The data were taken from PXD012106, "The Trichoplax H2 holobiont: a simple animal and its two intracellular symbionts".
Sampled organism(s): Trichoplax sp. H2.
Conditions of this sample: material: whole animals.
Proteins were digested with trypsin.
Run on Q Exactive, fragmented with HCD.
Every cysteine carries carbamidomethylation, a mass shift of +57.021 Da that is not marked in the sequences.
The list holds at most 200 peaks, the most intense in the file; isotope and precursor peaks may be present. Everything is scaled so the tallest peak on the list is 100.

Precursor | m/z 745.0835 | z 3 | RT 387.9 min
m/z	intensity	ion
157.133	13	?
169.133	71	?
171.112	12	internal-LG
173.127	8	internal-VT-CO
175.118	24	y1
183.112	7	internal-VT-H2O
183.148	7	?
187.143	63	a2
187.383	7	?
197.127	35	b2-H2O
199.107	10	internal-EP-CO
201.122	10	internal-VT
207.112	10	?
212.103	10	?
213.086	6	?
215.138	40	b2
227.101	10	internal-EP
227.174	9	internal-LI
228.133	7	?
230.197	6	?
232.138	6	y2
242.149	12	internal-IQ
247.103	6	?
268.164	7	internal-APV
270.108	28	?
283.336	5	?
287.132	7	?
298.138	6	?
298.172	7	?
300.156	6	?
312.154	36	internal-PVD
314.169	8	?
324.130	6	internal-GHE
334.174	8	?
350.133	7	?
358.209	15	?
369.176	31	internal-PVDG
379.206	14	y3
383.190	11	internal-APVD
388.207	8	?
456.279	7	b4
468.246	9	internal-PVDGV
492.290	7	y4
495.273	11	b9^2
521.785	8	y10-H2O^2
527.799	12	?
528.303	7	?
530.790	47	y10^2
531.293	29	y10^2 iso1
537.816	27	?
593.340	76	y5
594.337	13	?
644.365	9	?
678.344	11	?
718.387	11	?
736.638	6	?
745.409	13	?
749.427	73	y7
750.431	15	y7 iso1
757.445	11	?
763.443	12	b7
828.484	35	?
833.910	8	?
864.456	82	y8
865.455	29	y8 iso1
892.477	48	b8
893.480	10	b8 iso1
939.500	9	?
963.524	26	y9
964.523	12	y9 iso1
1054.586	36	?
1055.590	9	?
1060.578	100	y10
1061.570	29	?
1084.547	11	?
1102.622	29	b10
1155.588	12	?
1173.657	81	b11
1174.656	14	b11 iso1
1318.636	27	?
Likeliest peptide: TLIQLGHEPIAPVDGVTLFGR
Est. probability: 0.99
Modifications: none; Elemental formula: C102H165N27O29; Error: +0.9 ppm; Intensity explained: 66%; Backbone bonds with an ion: 15 of 20; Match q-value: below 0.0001; Observed mass: 2232.229 Da; Residues whose order the peaks leave open: T1-L2, I3-Q4, L5-H7, G15-V16